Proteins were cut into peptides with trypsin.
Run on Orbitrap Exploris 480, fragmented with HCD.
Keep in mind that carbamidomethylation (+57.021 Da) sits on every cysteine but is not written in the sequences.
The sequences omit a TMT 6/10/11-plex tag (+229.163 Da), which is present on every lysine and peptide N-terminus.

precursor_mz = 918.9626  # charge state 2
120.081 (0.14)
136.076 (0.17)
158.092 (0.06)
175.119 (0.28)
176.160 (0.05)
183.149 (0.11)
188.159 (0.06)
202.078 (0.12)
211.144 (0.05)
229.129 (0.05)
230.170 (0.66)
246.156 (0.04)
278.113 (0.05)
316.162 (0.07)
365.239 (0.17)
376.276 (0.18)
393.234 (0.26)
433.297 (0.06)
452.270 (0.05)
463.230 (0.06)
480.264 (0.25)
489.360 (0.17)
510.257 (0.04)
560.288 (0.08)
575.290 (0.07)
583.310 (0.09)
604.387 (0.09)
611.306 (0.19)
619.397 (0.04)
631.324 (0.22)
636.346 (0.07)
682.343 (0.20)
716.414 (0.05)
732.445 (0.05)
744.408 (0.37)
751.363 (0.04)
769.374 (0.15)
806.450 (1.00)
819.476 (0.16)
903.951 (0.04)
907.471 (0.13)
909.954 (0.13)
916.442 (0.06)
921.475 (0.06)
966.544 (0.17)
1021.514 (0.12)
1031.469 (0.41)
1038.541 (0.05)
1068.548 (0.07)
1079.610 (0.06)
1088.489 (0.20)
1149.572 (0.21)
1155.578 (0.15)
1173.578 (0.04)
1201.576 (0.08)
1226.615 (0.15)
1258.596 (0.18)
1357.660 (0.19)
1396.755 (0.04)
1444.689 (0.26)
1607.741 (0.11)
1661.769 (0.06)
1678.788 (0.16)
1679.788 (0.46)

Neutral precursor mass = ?
Computed: 1835.911 Da. Method: (m/z − 1.00728) × 2.

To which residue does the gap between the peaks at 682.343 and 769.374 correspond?
Here the gap is 87.031, a match for serine (S) with its residue mass of 87.032.

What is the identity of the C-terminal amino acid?
It is arginine (R).

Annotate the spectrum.
175.119: y1 | 246.156: y2 | 636.346: y6 | 806.450: y8 | 921.475: y9 | 1068.548: y10 | 1155.578: y11 | 1226.615: y12 | 1444.689: y14 | 393.234: b1 | 480.264: b2 | 611.306: b3 | 682.343: b4 | 769.374: b5 | 916.442: b6 | 1031.469: b7 | 1088.489: b8 | 1201.576: b9 | 1258.596: b10 | 1357.660: b11 | 158.092: y1-NH3 | 229.129: y2-NH3 | 316.162: y3-NH3 | 463.230: y4-NH3 | 751.363: b5-H2O | 365.239: a1 | 452.270: a2 | 583.310: a3 | 1173.578: a9 | 909.954: precursor-H2O 2+ | 120.081: immonium F | 136.076: immonium Y | 230.170: tag ion

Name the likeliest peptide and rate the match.
YSMASFDGLGVFSAR
Estimated probability: 99%
Other contenders: none in contention

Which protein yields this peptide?
3-oxoacyl-[acyl-carrier-protein] synthase 1 (EG352_13420, A0AAD1DW06, Chryseobacterium indologenes), residues 196 to 210 (other genes whose proteins hold it: 1).

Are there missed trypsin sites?
There are none.

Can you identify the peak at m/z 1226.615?
m/z 1226.615 is identified as y12, representing the last 12 residues (ASFDGLGVFSAR), charge 1+.